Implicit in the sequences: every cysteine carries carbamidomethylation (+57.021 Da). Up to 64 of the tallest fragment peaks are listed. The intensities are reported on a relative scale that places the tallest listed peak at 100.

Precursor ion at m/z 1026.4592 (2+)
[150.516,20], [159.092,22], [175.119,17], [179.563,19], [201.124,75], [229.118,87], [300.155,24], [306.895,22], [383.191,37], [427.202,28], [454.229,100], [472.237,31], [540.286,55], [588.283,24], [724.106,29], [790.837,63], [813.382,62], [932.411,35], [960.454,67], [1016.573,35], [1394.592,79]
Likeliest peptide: DIATAWGTM(ox)EFGTDIHDR (confidence 99%)
Mods: oxidation on M9 | Formula: C88H130N24O31S | Calculated monoisotopic mass: 2050.9055 Da | Mass error: -0.8 ppm | Intensity explained: 80% | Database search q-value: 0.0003 | Source protein: Male fertility factor kl5 (kl-5, Q5LJN5) | Protein positions: 1512-1529 | Neutral mass: 2050.904 Da
Annotated peaks: 159.092 immonium W, 175.119 y1, 201.124 a2, 229.118 b2, 300.155 b3, 383.191 b4-H2O, 427.202 y3, 454.229 b5-H2O, 472.237 b5, 540.286 y4, 790.837 y13^2, 813.382 y7, 960.454 y8, 1394.592 y12

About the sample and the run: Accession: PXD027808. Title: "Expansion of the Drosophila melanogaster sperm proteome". Taxon: Drosophila melanogaster. Experimental condition: strain: w1118; material: sperm from seminal vesicles; time: 7 days old; medium: cornmeal medium. The sample was digested using trypsin. For these measurements the instrument was Q Exactive.